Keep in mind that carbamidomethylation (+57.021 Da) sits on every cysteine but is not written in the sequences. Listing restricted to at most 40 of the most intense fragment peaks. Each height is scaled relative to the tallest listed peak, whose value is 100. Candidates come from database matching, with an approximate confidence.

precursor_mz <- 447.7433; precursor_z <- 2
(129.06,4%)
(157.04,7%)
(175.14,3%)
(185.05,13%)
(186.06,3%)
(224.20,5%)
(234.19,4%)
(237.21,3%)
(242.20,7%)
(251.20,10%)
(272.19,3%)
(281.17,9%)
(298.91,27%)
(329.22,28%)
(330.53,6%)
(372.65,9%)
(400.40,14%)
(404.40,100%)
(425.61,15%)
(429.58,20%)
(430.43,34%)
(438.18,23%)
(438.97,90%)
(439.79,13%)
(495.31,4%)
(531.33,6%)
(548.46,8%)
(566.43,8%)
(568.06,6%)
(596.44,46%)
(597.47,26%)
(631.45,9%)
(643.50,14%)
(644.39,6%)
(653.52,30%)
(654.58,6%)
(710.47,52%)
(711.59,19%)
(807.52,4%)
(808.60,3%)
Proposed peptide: SPGGPVAGPR
Match probability: 0.99
Lower-ranked matches: -
Intensity explained: 68% | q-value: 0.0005 | Protein's organism: Homo sapiens | Measured neutral mass: 893.472 Da | Residues the ladder does not order: P5-V6
Peak identities: y1 = 175.14, y2 = 272.19, y3 = 329.22, y4 = 400.40, y6 = 596.44, y6++ = 298.91, y7 = 653.52, y8 = 710.47, y9 = 807.52, y9++ = 404.40, b2 = 185.05, b3 = 242.20, b6 = 495.31, b7 = 566.43, b3-H2O = 224.20, b4-H2O = 281.17, b7-H2O = 548.46, precursor-H2O++ = 438.97, y7 iso1 = 654.58, y8 iso1 = 711.59

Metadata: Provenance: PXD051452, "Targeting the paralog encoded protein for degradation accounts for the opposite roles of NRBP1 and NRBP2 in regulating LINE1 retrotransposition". The sample is from Homo sapiens. Experimental condition: strain: MCF-7; material: cells; extract: immunoprecipitate, in-gel trypsin digest. Digestion was done with trypsin. Expect fragment mass errors of up to 0.5 m/z.